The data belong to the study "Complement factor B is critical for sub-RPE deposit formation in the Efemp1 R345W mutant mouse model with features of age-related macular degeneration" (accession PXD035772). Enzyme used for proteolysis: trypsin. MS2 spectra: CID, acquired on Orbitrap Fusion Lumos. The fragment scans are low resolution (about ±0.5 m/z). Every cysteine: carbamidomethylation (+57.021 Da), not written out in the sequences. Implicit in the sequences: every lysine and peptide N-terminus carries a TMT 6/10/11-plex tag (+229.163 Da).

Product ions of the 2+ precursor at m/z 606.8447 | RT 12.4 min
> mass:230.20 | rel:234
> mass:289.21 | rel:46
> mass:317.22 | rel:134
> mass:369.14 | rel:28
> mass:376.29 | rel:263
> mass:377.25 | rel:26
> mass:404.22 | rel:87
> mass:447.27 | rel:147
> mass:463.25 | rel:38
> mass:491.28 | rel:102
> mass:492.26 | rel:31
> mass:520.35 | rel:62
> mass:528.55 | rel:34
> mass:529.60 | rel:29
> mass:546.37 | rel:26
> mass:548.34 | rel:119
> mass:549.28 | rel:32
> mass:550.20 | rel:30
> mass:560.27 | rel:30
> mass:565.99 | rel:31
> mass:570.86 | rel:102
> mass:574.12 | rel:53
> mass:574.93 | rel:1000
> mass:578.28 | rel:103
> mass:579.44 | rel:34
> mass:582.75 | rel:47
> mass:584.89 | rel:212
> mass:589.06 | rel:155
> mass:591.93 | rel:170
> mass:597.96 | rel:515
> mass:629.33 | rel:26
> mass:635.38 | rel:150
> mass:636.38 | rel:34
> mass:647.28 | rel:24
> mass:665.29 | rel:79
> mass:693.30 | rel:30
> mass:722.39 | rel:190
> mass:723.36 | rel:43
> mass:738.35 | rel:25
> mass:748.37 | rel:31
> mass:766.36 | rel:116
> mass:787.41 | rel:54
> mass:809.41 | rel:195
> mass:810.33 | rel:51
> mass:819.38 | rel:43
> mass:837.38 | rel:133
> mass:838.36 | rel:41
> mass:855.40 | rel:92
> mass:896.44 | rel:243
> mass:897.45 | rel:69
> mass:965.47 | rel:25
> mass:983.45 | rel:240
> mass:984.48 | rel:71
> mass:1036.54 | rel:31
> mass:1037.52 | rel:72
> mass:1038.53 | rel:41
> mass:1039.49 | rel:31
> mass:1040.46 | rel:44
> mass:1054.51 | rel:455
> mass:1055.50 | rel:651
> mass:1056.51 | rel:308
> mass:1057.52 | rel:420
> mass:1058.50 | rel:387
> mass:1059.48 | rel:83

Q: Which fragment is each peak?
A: 376.29 [y(1)] | 447.27 [y(2)] | 548.34 [y(3)] | 635.38 [y(4)] | 722.39 [y(5)] | 809.41 [y(6)] | 896.44 [y(7)] | 317.22 [b(1)] | 404.22 [b(2)] | 491.28 [b(3)] | 578.28 [b(4)] | 665.29 [b(5)] | 766.36 [b(6)] | 837.38 [b(7)] | 560.27 [b(4)-H2O] | 647.28 [b(5)-H2O] | 748.37 [b(6)-H2O] | 819.38 [b(7)-H2O] | 289.21 [a(1)] | 463.25 [a(3)] | 738.35 [a(6)] | 597.96 [precursor-H2O^2] | 377.25 [y(1) M+1] | 492.26 [b(3) M+1] | 549.28 [y(3) M+1] | 579.44 [b(4) M+1] | 636.38 [y(4) M+1] | 723.36 [y(5) M+1] | 810.33 [y(6) M+1] | 838.36 [b(7) M+1] | 897.45 [y(7) M+1]

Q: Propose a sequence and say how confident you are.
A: SSSSSTAK
Assignment confidence: 0.99
Alternative assignments: n/a

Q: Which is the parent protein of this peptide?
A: AF4/FMR2 family member 4 (Aff4, Q9ESC8), residues 853 to 860 (shared; other genes: 1).

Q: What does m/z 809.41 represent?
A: The peak at m/z 809.41 comes from y(6), that is, the last 6 residues (SSSTAK), charge 1+.

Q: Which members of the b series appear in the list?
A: b1, b2, b3, b4, b5, b6 and b7.